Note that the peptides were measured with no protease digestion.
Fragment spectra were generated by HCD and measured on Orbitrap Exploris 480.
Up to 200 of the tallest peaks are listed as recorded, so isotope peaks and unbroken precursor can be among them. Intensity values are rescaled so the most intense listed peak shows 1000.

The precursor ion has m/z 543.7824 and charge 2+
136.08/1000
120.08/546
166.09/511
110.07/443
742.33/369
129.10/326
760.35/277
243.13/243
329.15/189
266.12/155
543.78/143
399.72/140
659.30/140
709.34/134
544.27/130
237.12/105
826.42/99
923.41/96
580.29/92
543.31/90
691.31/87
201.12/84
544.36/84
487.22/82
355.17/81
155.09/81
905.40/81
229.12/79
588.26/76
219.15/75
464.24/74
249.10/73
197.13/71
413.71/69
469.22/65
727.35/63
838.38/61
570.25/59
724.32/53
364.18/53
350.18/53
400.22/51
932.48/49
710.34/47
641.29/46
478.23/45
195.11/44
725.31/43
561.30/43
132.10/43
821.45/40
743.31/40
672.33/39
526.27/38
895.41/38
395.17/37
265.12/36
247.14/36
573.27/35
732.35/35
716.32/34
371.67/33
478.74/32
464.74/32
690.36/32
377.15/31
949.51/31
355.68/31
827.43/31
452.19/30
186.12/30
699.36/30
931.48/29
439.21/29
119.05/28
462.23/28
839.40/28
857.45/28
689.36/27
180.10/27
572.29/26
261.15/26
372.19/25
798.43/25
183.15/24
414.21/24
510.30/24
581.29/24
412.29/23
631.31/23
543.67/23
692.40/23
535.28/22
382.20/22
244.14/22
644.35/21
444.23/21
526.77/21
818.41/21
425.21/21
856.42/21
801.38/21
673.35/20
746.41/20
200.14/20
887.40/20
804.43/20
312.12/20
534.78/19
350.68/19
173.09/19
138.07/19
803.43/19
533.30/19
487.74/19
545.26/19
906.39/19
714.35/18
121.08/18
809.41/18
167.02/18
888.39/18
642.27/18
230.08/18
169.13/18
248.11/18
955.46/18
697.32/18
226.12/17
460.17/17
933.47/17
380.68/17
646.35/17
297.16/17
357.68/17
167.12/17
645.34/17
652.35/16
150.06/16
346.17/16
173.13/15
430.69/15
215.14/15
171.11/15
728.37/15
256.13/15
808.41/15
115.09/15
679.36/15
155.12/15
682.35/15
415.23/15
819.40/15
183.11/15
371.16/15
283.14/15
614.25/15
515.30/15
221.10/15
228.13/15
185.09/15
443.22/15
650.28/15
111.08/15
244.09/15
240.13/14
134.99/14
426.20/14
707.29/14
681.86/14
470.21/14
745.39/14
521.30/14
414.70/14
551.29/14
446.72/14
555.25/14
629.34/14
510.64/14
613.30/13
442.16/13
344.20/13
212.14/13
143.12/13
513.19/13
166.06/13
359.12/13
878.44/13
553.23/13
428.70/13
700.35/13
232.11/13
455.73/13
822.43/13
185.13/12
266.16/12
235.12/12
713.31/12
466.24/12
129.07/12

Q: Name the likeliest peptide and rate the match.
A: {"HQEGKFVEL": "99%"}

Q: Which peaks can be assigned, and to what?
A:
- 120.08: immonium F
- 110.07: immonium H
- 243.13: y2-H2O
- 266.12: b2
- 709.34: b6-H2O
- 826.42: b7
- 580.29: b5
- 355.17: b6-H2O^2
- 249.10: b2-NH3
- 413.71: b7^2
- 727.35: b6
- 364.18: b6^2
- 932.48: y8-NH3
- 710.34: b6-H2O 13C
- 478.23: b8^2
- 132.10: y1
- 821.45: y7
- 395.17: b3
- 478.74: b8^2 13C
- 377.15: b3-H2O
- 949.51: y8
- 355.68: b6-H2O^2 13C
- 827.43: b7 13C
- 452.19: b4
- 699.36: a6
- 931.48: y8-H2O
- 462.23: internal-EGKF
- 261.15: y2
- 798.43: a7
- 414.21: b7^2 13C
- 581.29: b5 13C
- 692.40: y6
- 535.28: parent-NH3^2
- 244.14: y2-H2O 13C
- 804.43: y7-H2O 13C
- 534.78: parent-H2O^2
- 803.43: y7-H2O
- 121.08: immonium F 13C
- 248.11: b2-H2O
- 955.46: b8
- 808.41: b7-H2O
- 443.22: internal-QEGK
- 111.08: immonium H 13C
- 466.24: y8-H2O^2